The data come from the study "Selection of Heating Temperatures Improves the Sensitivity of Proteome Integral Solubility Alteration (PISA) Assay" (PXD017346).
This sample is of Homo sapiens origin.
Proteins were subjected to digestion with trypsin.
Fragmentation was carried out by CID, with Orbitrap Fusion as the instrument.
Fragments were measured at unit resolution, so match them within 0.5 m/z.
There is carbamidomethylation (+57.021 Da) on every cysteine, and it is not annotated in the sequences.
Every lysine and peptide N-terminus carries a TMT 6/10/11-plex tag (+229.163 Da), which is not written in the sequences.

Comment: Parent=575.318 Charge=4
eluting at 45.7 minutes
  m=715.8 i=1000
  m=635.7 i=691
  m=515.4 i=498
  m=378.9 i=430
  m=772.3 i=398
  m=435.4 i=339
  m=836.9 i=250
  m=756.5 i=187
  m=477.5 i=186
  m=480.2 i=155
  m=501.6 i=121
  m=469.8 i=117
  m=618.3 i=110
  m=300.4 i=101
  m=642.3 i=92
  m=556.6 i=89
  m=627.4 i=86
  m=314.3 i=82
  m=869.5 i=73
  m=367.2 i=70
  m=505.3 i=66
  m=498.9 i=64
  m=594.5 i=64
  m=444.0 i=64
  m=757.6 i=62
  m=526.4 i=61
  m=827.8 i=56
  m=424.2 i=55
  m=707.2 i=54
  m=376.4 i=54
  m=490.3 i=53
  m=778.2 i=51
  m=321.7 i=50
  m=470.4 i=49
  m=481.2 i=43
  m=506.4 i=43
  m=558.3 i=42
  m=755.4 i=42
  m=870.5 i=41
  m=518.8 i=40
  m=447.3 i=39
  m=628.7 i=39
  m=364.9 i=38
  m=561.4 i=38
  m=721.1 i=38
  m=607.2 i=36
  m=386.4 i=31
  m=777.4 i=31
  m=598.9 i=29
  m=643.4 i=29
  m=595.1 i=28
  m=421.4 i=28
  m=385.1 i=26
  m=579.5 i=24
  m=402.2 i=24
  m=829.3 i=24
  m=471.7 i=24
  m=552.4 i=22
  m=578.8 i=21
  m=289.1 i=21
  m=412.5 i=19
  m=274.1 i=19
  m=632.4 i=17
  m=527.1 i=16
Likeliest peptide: HLFELCICQILHEK (0.99)
Mods: only the fixed ones
Intensity explained: 71%
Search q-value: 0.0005
Protein: ATP-binding cassette sub-family C member 4 (ABCC4, O15439)
Position in protein: 572-585
Species: Homo sapiens
Observed mass: 2297.243 Da
Peak identities: 314.3: b3++; 367.2: b1; 378.9: b4++; 435.4: b5++; 477.5: y9+++; 480.2: b2; 481.2: b2 13C; 505.3: y2; 515.4: b6++; 578.8: y7++; 627.4: b3; 635.7: y8++; 642.3: y3; 643.4: y3 13C; 715.8: b9++ or y9++; 755.4: y4; 756.5: b4; 757.6: b4 13C; 772.3: b10++ or y10++; 836.9: y11++; 869.5: b5; 870.5: b5 13C